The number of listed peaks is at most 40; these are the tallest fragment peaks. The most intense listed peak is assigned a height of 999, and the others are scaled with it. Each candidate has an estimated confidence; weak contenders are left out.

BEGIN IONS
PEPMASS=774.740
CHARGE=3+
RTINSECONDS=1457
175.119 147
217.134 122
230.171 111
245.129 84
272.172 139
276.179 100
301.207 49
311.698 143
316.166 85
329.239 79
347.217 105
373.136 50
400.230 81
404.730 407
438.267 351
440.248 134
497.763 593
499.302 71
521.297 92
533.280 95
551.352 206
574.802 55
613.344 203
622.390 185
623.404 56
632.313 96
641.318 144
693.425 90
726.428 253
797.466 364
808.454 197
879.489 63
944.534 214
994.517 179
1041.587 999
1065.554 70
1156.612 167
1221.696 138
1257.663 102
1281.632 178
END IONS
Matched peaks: 175.119 [y1 +R], 272.172 [y2 +P], 400.230 [y3 +Q], 499.302 [y4 +V], 613.344 [y5 +N], 726.428 [y6 +L], 797.466 [y7 +A], 944.534 [y8 +F], 1041.587 [y9 +P], 521.297 [y9^2], 1156.612 [y10 +D], 1257.663 [y11 +T], 301.207 [b1 +(tmt)-A], 438.267 [b2 +H], 551.352 [b3 +I], 276.179 [b3^2], 622.390 [b4 +A], 311.698 [b4^2], 693.425 [b5 +A], 347.217 [b5^2], 808.454 [b6 +D], 404.730 [b6^2], 879.489 [b7 +A], 440.248 [b7^2], 994.517 [b8 +D], 497.763 [b8^2], 1065.554 [b9 +A], 533.280 [b9^2], 1281.632 [b11 +TD], 641.318 [b11^2], 574.802 [b10-18^2], 632.313 [b11-18^2], 217.134 [PF-28 internal], 245.129 [PF internal], 316.166 [PFA internal], 373.136 [ADAD internal], 230.171 [cleaved tag]
Ranking:
- (tmt)-AHIAADADATDPFALNVQPR - 99%
Chemical formula: C99[13C]4H161N28[15N]O32
Calculated mass: 2321.1967 Da
Backbone bonds with an ion: 19 of 19
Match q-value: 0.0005
Source protein: Fibrocystin-L (CHLRE_10g436800v5, A0A2K3DA82)
Location: 1356-1375
Organism: Chlamydomonas reinhardtii
Neutral mass: 2321.198 Da

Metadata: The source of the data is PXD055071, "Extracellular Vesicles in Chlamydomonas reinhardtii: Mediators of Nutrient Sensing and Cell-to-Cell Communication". The analysed material came from Chlamydomonas reinhardtii. Conditions of this sample: material: extracellular vesicles from culture medium. The protease here was trypsin. Mass spectrometer: Orbitrap Fusion. Fragmentation method: HCD.